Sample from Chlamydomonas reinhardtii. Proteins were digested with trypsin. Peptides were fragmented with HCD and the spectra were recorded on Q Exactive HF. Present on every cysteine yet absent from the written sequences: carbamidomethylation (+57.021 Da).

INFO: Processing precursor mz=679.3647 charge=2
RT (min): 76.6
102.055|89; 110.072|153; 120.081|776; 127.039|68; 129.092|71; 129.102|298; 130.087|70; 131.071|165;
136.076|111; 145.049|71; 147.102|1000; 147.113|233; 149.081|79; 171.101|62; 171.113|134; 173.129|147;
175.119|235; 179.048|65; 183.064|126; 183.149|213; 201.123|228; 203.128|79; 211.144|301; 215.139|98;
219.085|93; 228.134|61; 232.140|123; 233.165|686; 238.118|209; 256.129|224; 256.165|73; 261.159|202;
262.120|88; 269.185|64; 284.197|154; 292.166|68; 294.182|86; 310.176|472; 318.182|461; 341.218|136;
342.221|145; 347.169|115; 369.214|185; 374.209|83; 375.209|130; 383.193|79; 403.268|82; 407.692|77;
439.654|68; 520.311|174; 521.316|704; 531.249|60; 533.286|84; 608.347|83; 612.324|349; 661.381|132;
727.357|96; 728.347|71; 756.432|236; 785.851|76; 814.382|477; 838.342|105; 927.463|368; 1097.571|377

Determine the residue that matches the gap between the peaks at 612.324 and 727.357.
The interval measures 115.033 and matches aspartate (D), residue mass 115.027.

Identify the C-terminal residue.
Arginine, written R.

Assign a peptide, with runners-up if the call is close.
FIGLLSDGGVHSR, very strong

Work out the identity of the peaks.
175.119 -> y1+ | 612.324 -> y6+ | 727.357 -> y7+ | 814.382 -> y8+ | 407.692 -> y8++ | 927.463 -> y9+ | 1097.571 -> y11+ | 261.159 -> b2+ | 318.182 -> b3+ | 233.165 -> a2+ | 284.197 -> IGL internal | 110.072 -> imm. H | 120.081 -> imm. F

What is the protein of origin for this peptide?
phosphoglycerate mutase (2,3-diphosphoglycerate-independent) (CHLRE_06g272050v5, A8HVU5), residues 197 to 209; the same sequence is also encoded elsewhere (other genes: 1).

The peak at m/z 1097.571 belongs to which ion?
m/z 1097.571 represents y11+, namely the last 11 residues (GLLSDGGVHSR), charge 1+.